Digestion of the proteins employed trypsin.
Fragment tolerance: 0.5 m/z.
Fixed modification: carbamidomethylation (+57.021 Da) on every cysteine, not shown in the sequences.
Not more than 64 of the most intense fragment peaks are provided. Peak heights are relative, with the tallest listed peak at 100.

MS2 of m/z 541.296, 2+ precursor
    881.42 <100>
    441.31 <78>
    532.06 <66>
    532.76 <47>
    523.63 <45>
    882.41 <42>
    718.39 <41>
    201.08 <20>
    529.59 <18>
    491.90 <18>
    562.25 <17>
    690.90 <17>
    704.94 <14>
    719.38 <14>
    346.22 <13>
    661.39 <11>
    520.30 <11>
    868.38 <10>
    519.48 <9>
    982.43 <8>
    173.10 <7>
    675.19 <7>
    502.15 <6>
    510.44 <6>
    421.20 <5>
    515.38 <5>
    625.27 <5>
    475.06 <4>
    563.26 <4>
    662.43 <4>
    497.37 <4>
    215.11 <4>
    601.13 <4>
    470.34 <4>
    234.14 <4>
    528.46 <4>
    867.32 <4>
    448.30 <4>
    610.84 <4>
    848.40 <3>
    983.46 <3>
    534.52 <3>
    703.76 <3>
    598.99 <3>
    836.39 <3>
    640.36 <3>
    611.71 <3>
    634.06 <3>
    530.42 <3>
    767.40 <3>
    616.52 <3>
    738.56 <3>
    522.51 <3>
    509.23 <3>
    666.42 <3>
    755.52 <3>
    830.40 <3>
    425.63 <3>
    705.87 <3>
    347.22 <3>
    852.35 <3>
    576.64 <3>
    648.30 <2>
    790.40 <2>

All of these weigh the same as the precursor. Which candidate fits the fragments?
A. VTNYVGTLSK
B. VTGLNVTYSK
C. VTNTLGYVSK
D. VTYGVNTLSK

D, i.e. VTYGVNTLSK.

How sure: 99%
Fragment annotation:
881.42: y8
441.31: y8 2+
532.06: prec-H2O 2+
882.41: y8 isotope
718.39: y7
201.08: b2
491.90: y9 2+
562.25: y5
719.38: y7 isotope
346.22: b3-H2O
661.39: y6
520.30: b5
982.43: y9
173.10: a2
502.15: b5-H2O
421.20: b4
563.26: y5 isotope
662.43: y6 isotope
234.14: y2
448.30: y4
848.40: b8
983.46: y9 isotope
830.40: b8-H2O